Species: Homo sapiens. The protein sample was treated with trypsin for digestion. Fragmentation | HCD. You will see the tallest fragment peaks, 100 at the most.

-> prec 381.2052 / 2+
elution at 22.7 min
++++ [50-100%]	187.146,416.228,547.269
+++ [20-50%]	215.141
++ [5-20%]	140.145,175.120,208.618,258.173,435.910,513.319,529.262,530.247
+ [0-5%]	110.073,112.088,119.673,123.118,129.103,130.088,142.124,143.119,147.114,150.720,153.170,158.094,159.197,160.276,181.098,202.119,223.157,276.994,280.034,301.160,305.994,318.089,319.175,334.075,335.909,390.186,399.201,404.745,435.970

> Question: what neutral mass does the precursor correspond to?
Take the m/z, subtract 1.00728, multiply what remains by 2, and you get 760.396 Da.

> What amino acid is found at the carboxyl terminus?
That is arginine (R).

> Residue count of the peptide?
Length: 7 residues.

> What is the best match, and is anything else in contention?
- TIMPGSR [high, 95%]

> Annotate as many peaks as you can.
175.120 -> y1, 319.175 -> y3, 416.228 -> y4, 208.618 -> y4++, 547.269 -> y5, 215.141 -> b2, 158.094 -> y1-NH3, 301.160 -> y3-H2O, 399.201 -> y4-NH3, 529.262 -> y5-H2O, 530.247 -> y5-NH3, 187.146 -> a2, 112.088 -> immonium R-NH3

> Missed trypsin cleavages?
No, none.

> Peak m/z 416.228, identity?
m/z 416.228 = y4; the last 4 residues (PGSR), charge 1+.

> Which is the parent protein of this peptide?
Four and a half LIM domains protein 5 (FHL5, Q5TD97), residues 108 to 114.